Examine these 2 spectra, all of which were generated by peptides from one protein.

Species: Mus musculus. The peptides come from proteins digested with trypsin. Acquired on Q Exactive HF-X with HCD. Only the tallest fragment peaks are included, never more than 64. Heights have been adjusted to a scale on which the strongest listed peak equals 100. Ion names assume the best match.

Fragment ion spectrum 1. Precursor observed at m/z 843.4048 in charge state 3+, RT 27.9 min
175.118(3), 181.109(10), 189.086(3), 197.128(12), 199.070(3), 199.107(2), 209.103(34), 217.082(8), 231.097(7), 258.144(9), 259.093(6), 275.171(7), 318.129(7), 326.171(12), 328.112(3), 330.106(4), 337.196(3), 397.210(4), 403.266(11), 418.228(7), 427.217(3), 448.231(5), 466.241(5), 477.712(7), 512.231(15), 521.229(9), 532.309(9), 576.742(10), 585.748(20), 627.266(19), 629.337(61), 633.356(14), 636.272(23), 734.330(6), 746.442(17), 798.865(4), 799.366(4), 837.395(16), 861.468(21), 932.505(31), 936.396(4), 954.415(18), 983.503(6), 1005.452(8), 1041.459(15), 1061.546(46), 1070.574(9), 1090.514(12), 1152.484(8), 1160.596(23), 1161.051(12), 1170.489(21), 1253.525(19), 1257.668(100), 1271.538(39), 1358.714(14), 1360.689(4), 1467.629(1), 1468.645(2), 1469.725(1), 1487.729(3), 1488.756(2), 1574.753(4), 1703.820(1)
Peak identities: 275.171 y2 +QK, 403.266 y3 +K, 532.309 y4 +E, 633.356 y5 +T, 746.442 y6 +L, 861.468 y7 +D, 932.505 y8 +A, 1061.546 y9 +E, 1257.668 y11 +PV, 629.337 y11++, 1358.714 y12 +T, 1703.820 y15 +ESE, 209.103 b2 +HA, 337.196 b3 +K, 466.241 b4 +E, 954.415 b8, 477.712 b8++, 521.229 b9++ +S, 1170.489 b10 +E, 585.748 b10++, 1271.538 b11 +T, 636.272 b11++, 734.330 b13++ +PV, 258.144 y2-NH3, 448.231 b4-H2O, 1152.484 b10-H2O, 576.742 b10-H2O++, 1253.525 b11-H2O, 627.266 b11-H2O++, 181.109 a2, 837.395 p-H2O+++, 189.086 internal ES-CO, 197.128 internal PV, 199.070 internal ES-H2O, 199.107 internal TP, 217.082 internal ES, 231.097 internal ET, 259.093 internal EE, 318.129 internal SET, 326.171 internal PVE, 397.210 internal PVEA, 427.217 internal ETPV, 512.231 internal PVEAD
Top candidate: HAKETEEESETPVEADLTEKQK 0.99

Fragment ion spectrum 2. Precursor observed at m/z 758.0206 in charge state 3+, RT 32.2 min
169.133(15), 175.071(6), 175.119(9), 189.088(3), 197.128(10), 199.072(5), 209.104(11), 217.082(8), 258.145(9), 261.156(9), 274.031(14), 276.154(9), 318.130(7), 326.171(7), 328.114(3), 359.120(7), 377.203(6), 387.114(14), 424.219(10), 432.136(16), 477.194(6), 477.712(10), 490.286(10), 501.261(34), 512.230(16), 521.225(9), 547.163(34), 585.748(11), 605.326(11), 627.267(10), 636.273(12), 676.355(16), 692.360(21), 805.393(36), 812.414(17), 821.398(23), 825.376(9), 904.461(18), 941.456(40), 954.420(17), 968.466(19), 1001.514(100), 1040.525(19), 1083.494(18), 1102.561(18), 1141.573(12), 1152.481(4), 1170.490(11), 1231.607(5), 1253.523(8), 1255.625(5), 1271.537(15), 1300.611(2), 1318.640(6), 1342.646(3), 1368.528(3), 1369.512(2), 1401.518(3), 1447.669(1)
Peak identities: 276.154 y2 +EK, 377.203 y3 +T, 490.286 y4 +L, 676.355 y6 +AD, 805.393 y7 +E, 904.461 y8 +V, 1001.514 y9 +P, 501.261 y9++, 1102.561 y10 +T, 1231.607 y11 +E, 1318.640 y12 +S, 1447.669 y13 +E, 209.104 b2 +HA, 825.376 b7, 954.420 b8 +E, 477.712 b8++, 521.225 b9++ +S, 1170.490 b10 +E, 585.748 b10++, 1271.537 b11 +T, 636.273 b11++, 258.145 y2-H2O, 1300.611 y12-H2O, 1152.481 b10-H2O, 1253.523 b11-H2O, 627.267 b11-H2O++, 169.133 internal PV-CO, 189.088 internal ES-CO, 197.128 internal PV, 199.072 internal ES-H2O, 217.082 internal ES, 318.130 internal SET, 326.171 internal PVE
Top candidate: HAKETEEESETPVEADLTEK 0.99

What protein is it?
Metastasis-associated protein MTA3 (Mta3, Q924K8).

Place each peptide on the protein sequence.
HAKETEEESETPVEADLTEK (62-81), HAKETEEESETPVEADLTEKQK (62-83).

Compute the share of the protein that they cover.
4% of the sequence (22 out of 591 residues).